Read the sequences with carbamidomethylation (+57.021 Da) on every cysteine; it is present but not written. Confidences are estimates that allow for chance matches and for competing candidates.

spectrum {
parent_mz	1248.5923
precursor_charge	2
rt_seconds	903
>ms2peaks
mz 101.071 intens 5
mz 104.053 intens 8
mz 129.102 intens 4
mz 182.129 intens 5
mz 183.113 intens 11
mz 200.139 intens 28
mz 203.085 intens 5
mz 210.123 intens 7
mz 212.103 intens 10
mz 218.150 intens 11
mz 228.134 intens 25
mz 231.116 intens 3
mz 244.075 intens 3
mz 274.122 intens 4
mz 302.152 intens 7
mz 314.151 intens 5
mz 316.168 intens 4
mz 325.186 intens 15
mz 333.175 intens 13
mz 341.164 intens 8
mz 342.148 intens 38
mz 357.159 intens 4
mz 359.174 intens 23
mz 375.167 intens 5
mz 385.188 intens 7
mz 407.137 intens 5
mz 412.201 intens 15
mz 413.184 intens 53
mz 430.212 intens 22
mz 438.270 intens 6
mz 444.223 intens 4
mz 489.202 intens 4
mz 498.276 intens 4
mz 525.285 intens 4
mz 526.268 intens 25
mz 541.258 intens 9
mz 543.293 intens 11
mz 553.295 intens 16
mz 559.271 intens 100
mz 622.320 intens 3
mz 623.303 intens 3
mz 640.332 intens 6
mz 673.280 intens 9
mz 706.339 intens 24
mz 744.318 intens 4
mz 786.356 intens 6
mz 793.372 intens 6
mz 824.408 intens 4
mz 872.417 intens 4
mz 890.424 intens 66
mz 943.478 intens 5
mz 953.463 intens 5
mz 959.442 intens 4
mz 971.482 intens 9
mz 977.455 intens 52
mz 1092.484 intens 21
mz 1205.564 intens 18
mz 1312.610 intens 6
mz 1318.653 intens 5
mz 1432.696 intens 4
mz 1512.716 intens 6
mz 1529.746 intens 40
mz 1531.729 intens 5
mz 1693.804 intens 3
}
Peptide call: QVMALCTYPNLLDSPSFPEDAK
Estimated confidence: firm, 99%
Close rivals: none found
Modified residues: only the fixed ones | Chemical formula: C110H170N26O36S2 | Calculated mass: 2495.1712 Da | Error: -0.5 ppm | Explained intensity: 89% | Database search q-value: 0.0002 | Measured neutral mass: 2495.170 Da | Residues whose order the peaks leave open: Q1-V2, C6-Y8, P18-E19, A21-K22
Marked peaks: y5 (559.271); y8 (890.424); b4-17 (413.184); y9 (977.455); y14 (1529.746); b3-17 (342.148); a2 (200.139); b2 (228.134); b5-17 (526.268); y6 (706.339); b3 (359.174); b4 (430.212); y10 (1092.484); y11 (1205.564); int. PNLLD (553.295); int. PNL (325.186); b4-18 (412.201); y3 (333.175); y2 (218.150); b5 (543.293); int. PN (212.103); y5-18 (541.258); int. PSFPED (673.280); imm M (104.053); b3-18 (341.164); int. VMA (302.152); b2-18 (210.123); y7 (793.372); b7-18 (786.356); y14-17 (1512.716); int. PNLL (438.270); int. PNLLDS (640.332); int. MA (203.085); y12 (1318.653); a1 (101.071); int. LCT (375.167); int. MAL (316.168); y8-18 (872.417); b5-18 (525.285); int. LCT-18 (357.159); y13 (1432.696); y9-18 (959.442); y1-18 (129.102); int. LC (274.122); int. VM (231.116)

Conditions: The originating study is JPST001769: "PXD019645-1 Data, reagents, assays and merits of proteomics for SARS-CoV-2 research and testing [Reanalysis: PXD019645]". Proteolytic enzyme: trypsin. Recorded on Orbitrap Fusion Lumos.